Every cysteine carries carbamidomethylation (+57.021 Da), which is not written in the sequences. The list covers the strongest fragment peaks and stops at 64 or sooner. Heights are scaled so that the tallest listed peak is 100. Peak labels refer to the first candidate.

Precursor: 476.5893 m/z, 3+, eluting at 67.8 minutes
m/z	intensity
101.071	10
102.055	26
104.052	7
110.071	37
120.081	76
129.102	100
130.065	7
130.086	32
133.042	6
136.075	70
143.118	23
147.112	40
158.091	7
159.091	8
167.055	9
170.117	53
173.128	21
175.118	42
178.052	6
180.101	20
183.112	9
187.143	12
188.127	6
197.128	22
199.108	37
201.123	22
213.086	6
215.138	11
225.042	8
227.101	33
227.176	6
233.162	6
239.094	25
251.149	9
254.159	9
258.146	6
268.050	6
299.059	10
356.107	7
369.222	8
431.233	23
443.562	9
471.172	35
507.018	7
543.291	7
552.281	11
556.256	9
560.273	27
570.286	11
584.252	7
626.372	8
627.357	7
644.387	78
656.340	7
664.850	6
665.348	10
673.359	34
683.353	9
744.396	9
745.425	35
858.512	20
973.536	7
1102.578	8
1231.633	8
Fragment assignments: 102.055 imm. E | 120.081 imm. F | 129.102 y1-H2O | 130.086 y1-NH3 | 147.112 y1 | 197.128 b2 | 443.562 y11^3+ | 471.172 internal PEED | 543.291 y9-NH3^2+ | 584.252 internal PEEDL | 627.357 y5-NH3 | 644.387 y5 | 656.340 y11-NH3^2+ | 664.850 y11^2+ | 665.348 y11^2+ 13C | 745.425 y6 | 858.512 y7 | 973.536 y8 | 1102.578 y9 | 1231.633 y10
Best candidate: VPEEDLTPRPFK
Probability: 99%
PTMs: none
Theoretical neutral mass: 1426.7456 Da
Explained intensity: 43%
Cleavages seen: 8 of 11
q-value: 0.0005
Protein: Uncharacterized protein (MEDL_57681, A0A8S3UHQ3)
Protein positions: 82-93
Neutral mass: 1426.746 Da
Order not shown by the fragments: P8-F11
Probable co-eluting peptide: QLAEQIALEQQR, 3+, precursor 476.26. Ions: 175.118 y1 | 431.233 y3 | 560.273 y4 | 570.286 b5 | 673.359 y5 | 744.396 y6

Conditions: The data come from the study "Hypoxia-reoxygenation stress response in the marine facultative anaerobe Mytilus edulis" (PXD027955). Material from Mytilus edulis was analysed. Recorded for this sample: material: digestive gland mitochondria; extract: phosphoprotein enrichment; treatment: hypoxia-reoxygenation (10 min anoxia, 15 min reoxygenation). Enzyme used for proteolysis: trypsin. Spectra were acquired on Q Exactive.